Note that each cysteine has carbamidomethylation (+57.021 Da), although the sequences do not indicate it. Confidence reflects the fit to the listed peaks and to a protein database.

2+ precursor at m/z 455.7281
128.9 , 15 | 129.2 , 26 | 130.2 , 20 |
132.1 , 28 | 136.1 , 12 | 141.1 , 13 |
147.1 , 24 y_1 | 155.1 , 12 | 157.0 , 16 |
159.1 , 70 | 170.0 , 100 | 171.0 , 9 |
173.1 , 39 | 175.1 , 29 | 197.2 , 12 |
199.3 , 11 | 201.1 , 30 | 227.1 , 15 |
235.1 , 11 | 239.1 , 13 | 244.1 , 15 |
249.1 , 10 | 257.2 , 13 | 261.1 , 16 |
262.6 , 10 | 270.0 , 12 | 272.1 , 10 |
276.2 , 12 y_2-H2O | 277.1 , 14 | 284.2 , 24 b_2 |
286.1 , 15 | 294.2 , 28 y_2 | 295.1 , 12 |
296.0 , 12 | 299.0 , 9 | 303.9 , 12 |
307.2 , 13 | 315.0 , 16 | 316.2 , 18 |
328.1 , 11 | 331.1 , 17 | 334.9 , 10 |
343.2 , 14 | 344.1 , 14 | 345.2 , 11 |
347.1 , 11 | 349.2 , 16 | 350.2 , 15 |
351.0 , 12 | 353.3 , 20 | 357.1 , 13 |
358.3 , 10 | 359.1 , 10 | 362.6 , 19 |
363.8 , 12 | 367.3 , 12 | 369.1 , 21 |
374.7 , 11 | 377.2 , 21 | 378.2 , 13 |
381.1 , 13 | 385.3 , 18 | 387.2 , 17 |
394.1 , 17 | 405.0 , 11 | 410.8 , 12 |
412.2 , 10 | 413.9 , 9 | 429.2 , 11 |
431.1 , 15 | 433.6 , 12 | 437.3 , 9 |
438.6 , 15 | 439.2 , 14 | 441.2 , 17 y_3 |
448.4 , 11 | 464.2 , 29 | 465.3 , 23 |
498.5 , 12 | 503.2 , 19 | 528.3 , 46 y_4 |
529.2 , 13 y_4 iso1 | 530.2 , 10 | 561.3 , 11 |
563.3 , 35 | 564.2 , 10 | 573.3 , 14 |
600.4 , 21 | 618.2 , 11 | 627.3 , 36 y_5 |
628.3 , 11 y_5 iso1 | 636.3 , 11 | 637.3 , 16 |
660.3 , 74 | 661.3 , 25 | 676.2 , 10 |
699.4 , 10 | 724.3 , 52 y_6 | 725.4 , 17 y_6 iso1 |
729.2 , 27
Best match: WPVSM[+15.9949]FK [99%]
Formula: C44H63N9O10S
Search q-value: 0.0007
Taxon: Trichodesmium erythraeum

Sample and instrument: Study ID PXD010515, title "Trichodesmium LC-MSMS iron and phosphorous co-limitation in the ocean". The sample under study is from Trichodesmium erythraeum IMS101. Protein digestion was performed with trypsin. Acquired on Orbitrap Fusion. Fragment masses are of low resolution, good to about 0.5 m/z.